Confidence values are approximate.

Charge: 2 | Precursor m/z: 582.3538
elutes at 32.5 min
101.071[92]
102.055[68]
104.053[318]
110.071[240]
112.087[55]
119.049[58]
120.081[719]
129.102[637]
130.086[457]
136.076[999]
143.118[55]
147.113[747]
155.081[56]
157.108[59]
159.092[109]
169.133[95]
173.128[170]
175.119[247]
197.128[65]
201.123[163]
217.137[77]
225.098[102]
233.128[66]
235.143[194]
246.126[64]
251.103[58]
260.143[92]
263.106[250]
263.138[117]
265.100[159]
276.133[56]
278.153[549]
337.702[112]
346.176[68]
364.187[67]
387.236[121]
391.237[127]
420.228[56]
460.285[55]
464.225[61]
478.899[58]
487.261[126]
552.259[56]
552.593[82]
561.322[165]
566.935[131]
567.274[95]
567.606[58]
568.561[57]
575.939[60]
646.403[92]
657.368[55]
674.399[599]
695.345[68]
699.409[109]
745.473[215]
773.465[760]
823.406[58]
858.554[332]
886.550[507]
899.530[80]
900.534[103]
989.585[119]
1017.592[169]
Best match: RVAAYLVLMK
Est. probability: 0.99
Mods: none | Elemental formula: C54H94N14O12S | Backbone bonds with an ion: 4 of 9 | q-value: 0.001
Peak identities:
104.05,M immonium
112.09,R-NH3 immonium
129.10,y(1)-H2O
130.09,y(1)-NH3
136.08,Y immonium
147.11,y(1)
260.14,y(2)-H2O
278.15,y(2)
337.70,b(6) 2+
387.24,b(7) 2+
391.24,y(3)
646.40,a(6)
657.37,b(6)-NH3
674.40,b(6)
745.47,a(7)
773.47,b(7)
858.55,a(8)
886.55,b(8)
1017.59,b(9)

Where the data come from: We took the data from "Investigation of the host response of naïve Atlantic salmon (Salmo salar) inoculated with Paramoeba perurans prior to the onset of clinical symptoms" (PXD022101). Biological source: Salmo salar. Naive Atlantic salmon were challenged with the amoeba Paramoeba perurans, the cause of amoebic gill disease, and gill and serum were sampled from unchallenged controls and at 2, 3, 4, 7, 9, 11 and 14 days post-inoculation (four fish per timepoint). Label-free proteomics compared each timepoint with naive controls to characterise the early host immune response. This deposit holds serum runs only. The protein sample was treated with trypsin for digestion. Setup: Q Exactive, HCD.